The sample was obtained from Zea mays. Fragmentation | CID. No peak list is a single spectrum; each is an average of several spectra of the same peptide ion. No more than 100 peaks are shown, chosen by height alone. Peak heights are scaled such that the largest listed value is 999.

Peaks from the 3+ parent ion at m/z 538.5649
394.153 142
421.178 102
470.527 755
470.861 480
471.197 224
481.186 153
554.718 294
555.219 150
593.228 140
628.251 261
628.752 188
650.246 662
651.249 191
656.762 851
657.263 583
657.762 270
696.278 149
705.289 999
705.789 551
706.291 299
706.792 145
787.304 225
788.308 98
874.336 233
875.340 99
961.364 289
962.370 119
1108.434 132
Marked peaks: y3+ +MDR (421.178), y5+ +GD (593.228), y6+ +G (650.246), y7+ +H (787.304), y7++ (394.153), y8+ +S (874.336), y9+ +S (961.364), y9++ (481.186), y10+ +F (1108.434), y10++ (554.718), y11++ +F (628.251), y12++ +G (656.762), y13++ +P (705.289), y13+++ (470.527), y13-H2O++ (696.278), y13+++ isotope (470.861), y13+++ 2nd isotope (471.197), y10++ isotope (555.219), y11++ isotope (628.752), y6+ isotope (651.249), y12++ isotope (657.263), y12++ 2nd isotope (657.762), y13++ isotope (705.789), y13++ 2nd isotope (706.291), y13++ 3rd isotope (706.792), y7+ isotope (788.308), y8+ isotope (875.340), y9+ isotope (962.370)
Peptide call: GFPGFFSSHGGDMDR
Confidence in the match: near certain
PTMs: none | Elemental formula: C71H96N20O22S | Monoisotopic mass: 1612.6729 Da | Cleavages seen: 10 of 14